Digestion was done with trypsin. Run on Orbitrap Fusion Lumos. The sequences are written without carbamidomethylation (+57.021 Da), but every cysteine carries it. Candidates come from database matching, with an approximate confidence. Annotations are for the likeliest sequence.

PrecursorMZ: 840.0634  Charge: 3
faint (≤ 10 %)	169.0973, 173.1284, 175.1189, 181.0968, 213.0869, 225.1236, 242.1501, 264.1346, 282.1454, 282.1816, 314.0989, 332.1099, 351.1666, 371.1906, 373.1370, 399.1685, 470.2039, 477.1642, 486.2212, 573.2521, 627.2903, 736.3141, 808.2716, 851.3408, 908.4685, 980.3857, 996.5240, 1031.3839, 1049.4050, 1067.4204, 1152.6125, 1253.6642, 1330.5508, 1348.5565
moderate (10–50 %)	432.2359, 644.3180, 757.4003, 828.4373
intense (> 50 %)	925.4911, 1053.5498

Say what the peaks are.
169.0973 → AP internal
175.1189 → y1
213.0869 → PD internal
225.1236 → b2-NH3
242.1501 → b2
282.1816 → PAL internal
314.0989 → EDS-H2O internal
332.1099 → EDS internal
371.1906 → b3
373.1370 → QED internal
399.1685 → PDW internal
432.2359 → y3
470.2039 → PDWA internal
486.2212 → b4
573.2521 → b5
627.2903 → y5-NH3
644.3180 → y5
736.3141 → b6
757.4003 → y6
828.4373 → y7
851.3408 → b7
908.4685 → y8-NH3
925.4911 → y8
980.3857 → b8
996.5240 → y9
1049.4050 → b9-H2O
1053.5498 → y10
1067.4204 → b9
1152.6125 → y11
1253.6642 → y12
1348.5565 → b12-H2O

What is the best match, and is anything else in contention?
1. LQEDSYDESPTTVGAPALPDWAR, probability 99%

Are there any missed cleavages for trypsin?
There are none.

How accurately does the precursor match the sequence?
The computed m/z is 840.0626; the error is therefore +1.0 ppm.

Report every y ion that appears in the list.
y1, y3, y5, y6, y7, y8, y9, y10, y11 and y12.

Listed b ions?
b2, b3, b4, b5, b6, b7, b8 and b9.